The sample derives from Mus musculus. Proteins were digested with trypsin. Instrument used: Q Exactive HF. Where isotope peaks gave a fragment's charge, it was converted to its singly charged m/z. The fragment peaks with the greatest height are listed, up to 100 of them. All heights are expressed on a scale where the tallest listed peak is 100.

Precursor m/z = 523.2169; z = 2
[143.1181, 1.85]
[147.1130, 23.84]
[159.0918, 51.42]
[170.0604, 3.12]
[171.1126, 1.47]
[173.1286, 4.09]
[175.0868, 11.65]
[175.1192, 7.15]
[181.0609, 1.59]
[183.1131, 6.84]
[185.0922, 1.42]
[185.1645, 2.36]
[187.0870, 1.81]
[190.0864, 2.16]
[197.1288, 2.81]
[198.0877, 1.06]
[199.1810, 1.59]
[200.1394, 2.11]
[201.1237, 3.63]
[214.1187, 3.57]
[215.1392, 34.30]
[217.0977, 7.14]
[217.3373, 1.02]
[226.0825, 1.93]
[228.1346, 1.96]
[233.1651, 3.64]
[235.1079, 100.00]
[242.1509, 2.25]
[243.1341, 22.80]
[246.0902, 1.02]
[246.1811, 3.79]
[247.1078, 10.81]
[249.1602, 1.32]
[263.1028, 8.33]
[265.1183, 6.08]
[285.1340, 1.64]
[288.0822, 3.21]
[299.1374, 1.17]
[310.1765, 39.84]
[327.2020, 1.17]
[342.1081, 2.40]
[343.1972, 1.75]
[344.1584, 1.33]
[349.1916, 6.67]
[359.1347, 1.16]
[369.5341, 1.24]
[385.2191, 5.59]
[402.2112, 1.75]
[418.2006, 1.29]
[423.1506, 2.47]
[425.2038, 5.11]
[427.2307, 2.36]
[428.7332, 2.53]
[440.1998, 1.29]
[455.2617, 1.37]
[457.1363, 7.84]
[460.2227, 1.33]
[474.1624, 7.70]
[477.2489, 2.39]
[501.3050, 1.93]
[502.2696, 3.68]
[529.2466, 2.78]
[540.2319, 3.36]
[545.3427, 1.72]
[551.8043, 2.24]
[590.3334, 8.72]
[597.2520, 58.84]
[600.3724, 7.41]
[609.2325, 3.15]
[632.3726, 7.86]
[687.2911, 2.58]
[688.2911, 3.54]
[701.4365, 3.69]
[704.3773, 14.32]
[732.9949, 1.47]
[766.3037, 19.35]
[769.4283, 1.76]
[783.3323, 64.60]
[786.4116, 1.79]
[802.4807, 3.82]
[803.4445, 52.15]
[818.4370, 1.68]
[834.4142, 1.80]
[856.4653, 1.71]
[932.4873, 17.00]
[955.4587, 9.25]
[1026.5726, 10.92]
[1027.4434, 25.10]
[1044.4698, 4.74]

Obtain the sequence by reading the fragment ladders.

The precursor is at m/z 523.2169, its charge is 2+, and its neutral mass is 1044.419 Da.

Take water plus a proton (19.018) as the start and read the y series from the C-terminus:
y1 147.1130: +128.0952 = K
y2 310.1765: +163.0635 = Y
y3 425.2038: +115.0273 = D
y4 540.2319: +115.0281 = D
y5 597.2520: +57.0201 = G
y6 783.3323: +186.0803 = W
Whole peptide (MH+) minus the last y ion: 262.09 = possibly D + F, or M + M

Combined: {262.09}WGDDYK. These steps give only the mass of each gap.

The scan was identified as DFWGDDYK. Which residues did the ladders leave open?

DF accounts for the 262.09 gap (calc. 262.095).
Whole peptide: calculated 1044.419 Da, measured 1044.419.

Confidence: 0.99
Fragment assignments: 147.1130 -> y(1), 159.0918 -> immonium W, 235.1079 -> a(2), 263.1028 -> b(2), 288.0822 -> GDD internal, 310.1765 -> y(2), 359.1347 -> WGD internal, 425.2038 -> y(3), 474.1624 -> WGDD internal, 540.2319 -> y(4), 597.2520 -> y(5), 766.3037 -> y(6)-17, 783.3323 -> y(6)